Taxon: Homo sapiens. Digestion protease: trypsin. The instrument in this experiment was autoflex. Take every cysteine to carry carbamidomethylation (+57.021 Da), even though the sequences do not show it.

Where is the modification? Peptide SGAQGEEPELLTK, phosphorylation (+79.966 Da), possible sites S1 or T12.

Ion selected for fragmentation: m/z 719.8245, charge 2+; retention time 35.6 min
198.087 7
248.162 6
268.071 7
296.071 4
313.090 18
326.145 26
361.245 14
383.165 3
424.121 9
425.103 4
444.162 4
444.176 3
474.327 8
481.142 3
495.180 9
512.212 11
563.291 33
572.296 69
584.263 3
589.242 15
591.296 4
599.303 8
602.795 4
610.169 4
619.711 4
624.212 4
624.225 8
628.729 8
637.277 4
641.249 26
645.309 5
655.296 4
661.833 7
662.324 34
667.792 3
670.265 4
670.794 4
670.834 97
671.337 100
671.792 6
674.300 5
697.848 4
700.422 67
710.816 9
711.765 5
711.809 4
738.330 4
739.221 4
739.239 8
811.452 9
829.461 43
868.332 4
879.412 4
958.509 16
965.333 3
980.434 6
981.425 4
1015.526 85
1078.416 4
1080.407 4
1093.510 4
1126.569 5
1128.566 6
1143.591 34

The site of modification is S1; the peptide is S[Phospho]GAQGEEPELLTK. Agreement with y10^2+ at 572.296, y6 at 700.422 and y9 at 1015.526 is found for S1 but not for T12.

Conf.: 99%
Fragment assignments: [(198.087, "b3-H3PO4"), (248.162, "y2"), (268.071, "a3"), (326.145, "b4-H3PO4"), (361.245, "y3"), (383.165, "b5-H3PO4"), (424.121, "b4"), (474.327, "y4"), (481.142, "b5"), (512.212, "b6-H3PO4"), (563.291, "y10-H2O^2+"), (572.296, "y10^2+"), (599.303, "y11-NH3^2+"), (641.249, "b7-H3PO4"), (670.834, "parent-H3PO4^2+"), (671.337, "parent-H3PO4^2+ 13C"), (700.422, "y6"), (710.816, "parent-H2O^2+"), (739.221, "b7"), (811.452, "y7-H2O"), (829.461, "y7"), (958.509, "y8"), (965.333, "b9"), (980.434, "b10-H3PO4"), (1015.526, "y9"), (1078.416, "b10"), (1093.510, "b11-H3PO4"), (1126.569, "y10-NH3"), (1143.591, "y10")]